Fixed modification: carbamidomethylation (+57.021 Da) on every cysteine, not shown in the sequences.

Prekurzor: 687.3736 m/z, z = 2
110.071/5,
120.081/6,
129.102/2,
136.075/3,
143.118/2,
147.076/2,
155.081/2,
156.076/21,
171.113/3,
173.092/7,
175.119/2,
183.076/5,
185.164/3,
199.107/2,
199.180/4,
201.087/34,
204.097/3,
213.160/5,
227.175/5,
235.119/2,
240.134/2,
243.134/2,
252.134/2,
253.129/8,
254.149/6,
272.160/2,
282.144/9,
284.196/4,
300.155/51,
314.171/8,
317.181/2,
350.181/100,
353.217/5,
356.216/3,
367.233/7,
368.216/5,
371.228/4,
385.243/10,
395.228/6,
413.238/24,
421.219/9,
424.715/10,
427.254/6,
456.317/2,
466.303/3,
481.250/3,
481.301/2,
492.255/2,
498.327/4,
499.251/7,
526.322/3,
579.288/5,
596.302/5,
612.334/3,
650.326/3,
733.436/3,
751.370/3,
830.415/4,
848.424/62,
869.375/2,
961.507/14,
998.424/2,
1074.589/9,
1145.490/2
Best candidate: EAVILPTASAAPPH
Chance of being right: 0.99
Mods: none
Error: -1.8 ppm
Intensity explained: 82%
Bonds covered: 12 of 13
Specificity: one end was not made by the enzyme
Order not shown by the fragments: E1-A2
What each peak is: 156.076 is y1, 253.129 is y2, 350.181 is y3, 421.219 is y4, 492.255 is y5, 579.288 is y6, 650.326 is y7, 751.370 is y8, 848.424 is y9, 424.715 is y9++, 961.507 is y10, 1074.589 is y11, 201.087 is b2, 300.155 is b3, 413.238 is b4, 526.322 is b5, 235.119 is y2-H2O, 830.415 is y9-H2O, 183.076 is b2-H2O, 282.144 is b3-H2O, 395.228 is b4-H2O, 173.092 is a2, 272.160 is a3, 385.243 is a4, 498.327 is a5, 143.118 is internal AV-CO, 171.113 is internal AV, 185.164 is internal VI-CO, 199.107 is internal PT, 199.180 is internal IL-CO, 213.160 is internal VI, 227.175 is internal IL, 240.134 is internal AAP, 284.196 is internal AVI, 499.251 is internal PTASAA, 110.071 is imm(H)

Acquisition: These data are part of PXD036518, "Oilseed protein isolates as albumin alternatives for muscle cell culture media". Conditions of this sample: organism: Brassica napus; material: rapeseed protein isolate; extract: alkaline extraction, acid precipitation, soluble at pH 7.2, ultrafiltration 3 kDa. Digestion enzyme: trypsin. Spectra were acquired by HCD fragmentation; the instrument was Orbitrap Exploris 480.